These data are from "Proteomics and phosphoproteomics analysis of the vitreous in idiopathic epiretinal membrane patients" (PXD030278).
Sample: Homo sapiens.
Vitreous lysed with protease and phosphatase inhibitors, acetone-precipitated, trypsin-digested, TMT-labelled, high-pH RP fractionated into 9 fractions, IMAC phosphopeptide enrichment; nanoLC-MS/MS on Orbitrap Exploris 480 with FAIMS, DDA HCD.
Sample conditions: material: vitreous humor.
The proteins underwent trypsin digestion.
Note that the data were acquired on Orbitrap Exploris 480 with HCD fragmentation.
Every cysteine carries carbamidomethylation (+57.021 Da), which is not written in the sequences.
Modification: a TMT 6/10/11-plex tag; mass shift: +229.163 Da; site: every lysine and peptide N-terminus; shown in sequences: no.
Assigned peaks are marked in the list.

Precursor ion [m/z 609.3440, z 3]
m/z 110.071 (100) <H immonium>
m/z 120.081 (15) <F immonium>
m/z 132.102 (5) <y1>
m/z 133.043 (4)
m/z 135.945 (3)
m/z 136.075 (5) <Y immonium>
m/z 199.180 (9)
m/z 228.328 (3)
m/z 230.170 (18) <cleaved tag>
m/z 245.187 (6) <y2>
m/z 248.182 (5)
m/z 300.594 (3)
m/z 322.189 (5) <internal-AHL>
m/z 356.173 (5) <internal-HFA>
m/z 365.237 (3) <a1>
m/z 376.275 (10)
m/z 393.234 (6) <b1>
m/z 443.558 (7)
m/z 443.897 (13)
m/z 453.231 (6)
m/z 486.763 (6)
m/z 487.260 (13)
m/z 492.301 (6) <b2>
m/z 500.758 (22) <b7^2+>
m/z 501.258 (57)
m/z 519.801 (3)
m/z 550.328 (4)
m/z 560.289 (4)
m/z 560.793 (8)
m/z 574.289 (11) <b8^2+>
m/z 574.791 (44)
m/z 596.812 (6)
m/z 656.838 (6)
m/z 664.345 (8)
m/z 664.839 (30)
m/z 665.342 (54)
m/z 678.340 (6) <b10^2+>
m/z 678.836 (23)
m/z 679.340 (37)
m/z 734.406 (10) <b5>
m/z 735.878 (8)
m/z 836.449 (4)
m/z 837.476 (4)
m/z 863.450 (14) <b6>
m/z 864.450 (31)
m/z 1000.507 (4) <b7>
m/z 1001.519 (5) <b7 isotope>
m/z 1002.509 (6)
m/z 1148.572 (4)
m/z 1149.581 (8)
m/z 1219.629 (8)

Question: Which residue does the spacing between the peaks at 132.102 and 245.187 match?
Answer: A residue mass of 113.084, that of leucine or isoleucine (L/I), matches the observed gap of 113.085.

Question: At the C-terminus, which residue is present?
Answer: Leucine or isoleucine, i.e. L/I.

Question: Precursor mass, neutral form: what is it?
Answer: 1825.010 Da, which is the difference m/z − 1.00728 multiplied by 3.

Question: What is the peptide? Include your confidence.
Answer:
- YVGGQEHFAHLLIL: confident